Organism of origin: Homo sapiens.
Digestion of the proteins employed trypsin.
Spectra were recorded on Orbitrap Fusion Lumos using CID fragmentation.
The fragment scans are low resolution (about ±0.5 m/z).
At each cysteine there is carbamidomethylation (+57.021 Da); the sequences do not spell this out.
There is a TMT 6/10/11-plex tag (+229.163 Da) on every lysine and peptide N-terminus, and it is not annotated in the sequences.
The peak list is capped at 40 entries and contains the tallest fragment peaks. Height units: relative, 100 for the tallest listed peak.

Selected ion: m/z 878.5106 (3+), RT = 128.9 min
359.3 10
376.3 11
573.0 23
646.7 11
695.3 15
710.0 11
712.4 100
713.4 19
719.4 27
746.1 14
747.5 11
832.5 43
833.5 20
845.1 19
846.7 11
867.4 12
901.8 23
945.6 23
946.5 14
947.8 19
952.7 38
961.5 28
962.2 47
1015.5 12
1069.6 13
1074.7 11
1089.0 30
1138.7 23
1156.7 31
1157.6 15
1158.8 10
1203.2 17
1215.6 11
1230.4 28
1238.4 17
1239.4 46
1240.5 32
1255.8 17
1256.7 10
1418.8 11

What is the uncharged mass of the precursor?
The calculation (m/z − 1.00728) × 3 returns 2632.510 Da.

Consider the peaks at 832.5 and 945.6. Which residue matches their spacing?
The observed gap, 113.1, agrees with the residue mass of leucine or isoleucine (L/I), 113.1.

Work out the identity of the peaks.
  359.3 y_3+
  573.0 b_8++
  695.3 y_7-NH3+
  710.0 y_11++
  712.4 y_7+
  713.4 y_7+ 13C
  719.4 b_4+
  832.5 b_5+
  833.5 b_5+ 13C
  845.1 y_14++
  901.8 y_15++
  945.6 b_6+
  946.5 b_6+ 13C
  952.7 b_13-H2O++
  961.5 b_13++
  1015.5 y_17++
  1069.6 y_8+
  1089.0 y_18++
  1156.7 y_9+
  1157.6 y_9+ 13C
  1215.6 b_9+
  1230.4 b_19++
  1255.8 y_10+
  1256.7 y_10+ 13C
  1418.8 y_11+

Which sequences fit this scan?
* EVFNILQAAYVSKPGAQLAR (prob. 99%)

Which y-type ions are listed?
y3, y7, y8, y9, y10, y11, y14, y15, y17 and y18.